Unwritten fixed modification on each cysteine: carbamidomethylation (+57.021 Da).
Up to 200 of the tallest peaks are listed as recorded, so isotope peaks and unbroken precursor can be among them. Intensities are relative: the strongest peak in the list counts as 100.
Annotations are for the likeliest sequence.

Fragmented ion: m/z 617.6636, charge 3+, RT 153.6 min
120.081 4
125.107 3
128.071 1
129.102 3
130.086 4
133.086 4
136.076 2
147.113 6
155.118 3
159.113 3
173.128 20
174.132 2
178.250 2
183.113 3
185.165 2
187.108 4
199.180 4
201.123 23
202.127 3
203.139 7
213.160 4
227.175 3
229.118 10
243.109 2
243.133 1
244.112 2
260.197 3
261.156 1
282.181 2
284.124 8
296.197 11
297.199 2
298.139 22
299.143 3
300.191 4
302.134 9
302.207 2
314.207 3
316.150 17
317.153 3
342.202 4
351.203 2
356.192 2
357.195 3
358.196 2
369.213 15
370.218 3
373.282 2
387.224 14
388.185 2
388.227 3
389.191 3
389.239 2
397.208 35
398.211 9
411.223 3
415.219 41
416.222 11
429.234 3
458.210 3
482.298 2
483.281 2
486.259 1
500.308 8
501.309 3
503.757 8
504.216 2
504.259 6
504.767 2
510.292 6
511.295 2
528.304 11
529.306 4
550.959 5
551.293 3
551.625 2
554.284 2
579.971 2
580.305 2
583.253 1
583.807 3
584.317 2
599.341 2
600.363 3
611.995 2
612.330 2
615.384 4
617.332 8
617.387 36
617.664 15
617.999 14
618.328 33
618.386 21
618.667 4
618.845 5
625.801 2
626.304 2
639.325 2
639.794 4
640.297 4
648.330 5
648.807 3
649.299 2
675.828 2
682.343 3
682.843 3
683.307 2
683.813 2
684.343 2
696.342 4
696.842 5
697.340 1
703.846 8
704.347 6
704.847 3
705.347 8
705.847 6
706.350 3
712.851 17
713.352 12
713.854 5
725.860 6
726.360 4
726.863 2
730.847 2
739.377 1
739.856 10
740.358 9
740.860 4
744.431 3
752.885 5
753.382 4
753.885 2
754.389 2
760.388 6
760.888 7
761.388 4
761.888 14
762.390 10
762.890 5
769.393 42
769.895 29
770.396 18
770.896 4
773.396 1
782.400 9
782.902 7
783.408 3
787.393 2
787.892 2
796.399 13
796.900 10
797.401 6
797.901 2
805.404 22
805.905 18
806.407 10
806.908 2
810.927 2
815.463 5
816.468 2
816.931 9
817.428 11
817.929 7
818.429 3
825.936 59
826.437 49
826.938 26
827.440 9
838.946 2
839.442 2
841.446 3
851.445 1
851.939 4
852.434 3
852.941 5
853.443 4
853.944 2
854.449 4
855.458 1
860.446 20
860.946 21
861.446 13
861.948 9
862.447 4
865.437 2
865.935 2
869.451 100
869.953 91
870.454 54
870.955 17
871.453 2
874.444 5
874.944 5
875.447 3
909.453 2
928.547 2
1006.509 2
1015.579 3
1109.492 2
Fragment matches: y(1)+ +K (147.113) | y(2)+ +L (260.197) | y(3)+ +L (373.282) | y(5)+ +NQ (615.384) | y(6)+ +E (744.431) | y(7)+ +A (815.463) | y(8)+ +L (928.547) | y(9)+ +S (1015.579) | y(11)++ +E(+37.95)L (648.330) | y(12)++ +E (712.851) | y(13)++ +L (769.393) | y(14)++ +L (825.936) | y(14)+++ (550.959) | y(15)++ +S (869.451) | y(15)+++ (579.971) | b(2)+ +LS (201.123) | b(3)+ +L (314.207) | y(1)-H2O+ (129.102) | y(1)-NH3+ (130.086) | y(11)-H2O++ (639.325) | y(12)-H2O++ (703.846) | y(13)-H2O++ (760.388) | y(14)-H2O++ (816.931) | y(14)-NH3++ (817.428) | y(15)-H2O++ (860.446) | b(2)-H2O+ (183.113) | b(3)-H2O+ (296.197) | a(2)+ (173.128) | precursor-NH3+++ (611.995) | precursor+++ (617.664) | LL-CO internal (199.180) | LL internal (227.175) | NQ internal (243.109) | LE internal (243.133) | NQL internal (356.192) | a(2)+ isotope (174.132) | b(2)+ isotope (202.127) | b(3)-H2O+ isotope (297.199) | y(14)+++ isotope (551.293) | y(14)+++ 2nd isotope (551.625) | y(15)+++ isotope (580.305) | precursor-NH3+++ isotope (612.330) | precursor+++ isotope (617.999) | y(12)-H2O++ isotope (704.347) | y(12)-H2O++ 2nd isotope (704.847) | y(12)++ isotope (713.352) | y(12)++ 2nd isotope (713.854) | y(13)-H2O++ isotope (760.888) | y(13)-H2O++ 2nd isotope (761.388) | y(13)++ isotope (769.895) | y(13)++ 2nd isotope (770.396) | y(13)++ 3rd isotope (770.896) | y(7)+ isotope (816.468) | y(14)-NH3++ isotope (817.929) | y(14)-NH3++ 2nd isotope (818.429) | y(14)++ isotope (826.437) | y(14)++ 2nd isotope (826.938) | y(14)++ 3rd isotope (827.440) | y(15)-H2O++ isotope (860.946) | y(15)-H2O++ 2nd isotope (861.446) | y(15)-H2O++ 3rd isotope (861.948) | y(15)++ isotope (869.953) | y(15)++ 2nd isotope (870.454) | y(15)++ 3rd isotope (870.955)
Proposed sequence: LSLLEELSLAENQLLK + a calcium ion in place of two protons (+37.947 Da) (site open) (very likely, 90%)
From protein: Mimecan (OGN, P20774)
Position in protein: 166-181
Observed mass: 1849.969 Da

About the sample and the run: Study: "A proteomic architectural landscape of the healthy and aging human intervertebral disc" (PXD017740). The sample originates from Homo sapiens. Sample details: material: intervertebral disc; extract: 4M guanidine hydrochloride extract, tryptic peptides; fraction: high pH reversed-phase fraction 2. Digestion of the proteins employed trypsin. Acquisition details: instrument Orbitrap Fusion Lumos, fragmentation HCD.